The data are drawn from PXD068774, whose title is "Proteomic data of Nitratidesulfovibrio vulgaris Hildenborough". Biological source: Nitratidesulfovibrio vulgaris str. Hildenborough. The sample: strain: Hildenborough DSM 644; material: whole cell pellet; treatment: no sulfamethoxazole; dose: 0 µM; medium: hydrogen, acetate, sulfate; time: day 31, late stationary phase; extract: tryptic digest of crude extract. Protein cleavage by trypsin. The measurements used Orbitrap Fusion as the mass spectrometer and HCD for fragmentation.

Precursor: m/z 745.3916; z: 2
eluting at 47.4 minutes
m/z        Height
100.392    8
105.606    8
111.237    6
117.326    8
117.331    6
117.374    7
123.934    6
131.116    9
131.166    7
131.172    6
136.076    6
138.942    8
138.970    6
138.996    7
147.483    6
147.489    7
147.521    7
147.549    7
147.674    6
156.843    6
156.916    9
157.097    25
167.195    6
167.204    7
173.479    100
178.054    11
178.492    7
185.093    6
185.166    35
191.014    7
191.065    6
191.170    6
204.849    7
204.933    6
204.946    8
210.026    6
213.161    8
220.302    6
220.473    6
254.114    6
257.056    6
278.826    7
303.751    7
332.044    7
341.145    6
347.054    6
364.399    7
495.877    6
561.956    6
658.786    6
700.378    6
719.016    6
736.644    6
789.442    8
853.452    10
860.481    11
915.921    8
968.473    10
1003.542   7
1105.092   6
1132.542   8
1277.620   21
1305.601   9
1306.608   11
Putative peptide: IVSGSDAATADLLEK
Est. probability: 0.60
Close rivals: something unlisted (confidence 0.40)
Fragment assignments: 185.166 a2, 213.161 b2, 789.442 y7, 860.481 y8, 1277.620 y13